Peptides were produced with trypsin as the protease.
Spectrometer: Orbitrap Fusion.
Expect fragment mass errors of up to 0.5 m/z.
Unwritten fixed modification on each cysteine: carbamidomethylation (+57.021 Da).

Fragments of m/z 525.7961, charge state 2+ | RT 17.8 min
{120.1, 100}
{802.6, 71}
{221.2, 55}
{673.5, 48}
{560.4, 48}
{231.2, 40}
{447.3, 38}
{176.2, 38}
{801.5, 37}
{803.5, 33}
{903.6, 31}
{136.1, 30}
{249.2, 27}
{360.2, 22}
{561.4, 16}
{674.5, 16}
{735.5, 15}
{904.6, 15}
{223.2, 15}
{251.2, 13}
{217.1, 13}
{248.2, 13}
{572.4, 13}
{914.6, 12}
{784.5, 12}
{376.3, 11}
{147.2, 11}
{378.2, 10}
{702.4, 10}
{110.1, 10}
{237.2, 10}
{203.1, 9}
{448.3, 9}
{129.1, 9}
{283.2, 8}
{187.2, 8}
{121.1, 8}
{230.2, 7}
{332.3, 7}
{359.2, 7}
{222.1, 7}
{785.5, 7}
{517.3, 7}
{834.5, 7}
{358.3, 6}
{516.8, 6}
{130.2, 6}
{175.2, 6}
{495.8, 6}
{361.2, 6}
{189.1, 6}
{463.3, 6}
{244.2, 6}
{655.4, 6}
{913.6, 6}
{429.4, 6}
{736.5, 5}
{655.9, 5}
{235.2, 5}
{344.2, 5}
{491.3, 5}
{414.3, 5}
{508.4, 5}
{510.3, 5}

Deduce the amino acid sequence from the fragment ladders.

Since the precursor at m/z 525.7961 has charge 2+, its neutral mass is 1049.578 Da.

The y series goes from the C-terminus, and its starting value is water plus a proton (19.018):
y1 147.2: +128.2 = K/Q
y2 248.2: +101.0 = T
y3 376.3: +128.1 = K/Q
y4 447.3: +71.0 = A
y5 560.4: +113.1 = L/I
y6 673.5: +113.1 = L/I
y7 802.6: +129.1 = E
y8 903.6: +101.0 = T
From the end of the y ladder to the whole peptide (MH+): 147.0 = F

Take a proton (1.007) as the start and read the b series from the N-terminus:
b2 249.2: +248.2 = a gap that could be F + T, or M(+15.99) + T
b3 378.2: +129.0 = E
b4 491.3: +113.1 = L/I

The peptide in the match is FTEILAQTK, at 1049.576 Da by calculation. Caveat: nothing in these steps tells L from I or K from Q.

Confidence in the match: 99%
Ion assignments:
ion	m/z
y7	802.6
a2	221.2
y6	673.5
y5	560.4
b2-H2O	231.2
y4	447.3
y8	903.6
b2	249.2
b3-H2O	360.2
y5 M+1	561.4
y6 M+1	674.5
y2	248.2
y7-H2O	784.5
y3	376.3
y1	147.2
b3	378.2
y4 M+1	448.3
y1-H2O	129.1
y2-H2O	230.2
y3-NH3	359.2
y3-H2O	358.3
p-H2O^2	516.8
a4	463.3
y6-H2O	655.4
y4-H2O	429.4
b4	491.3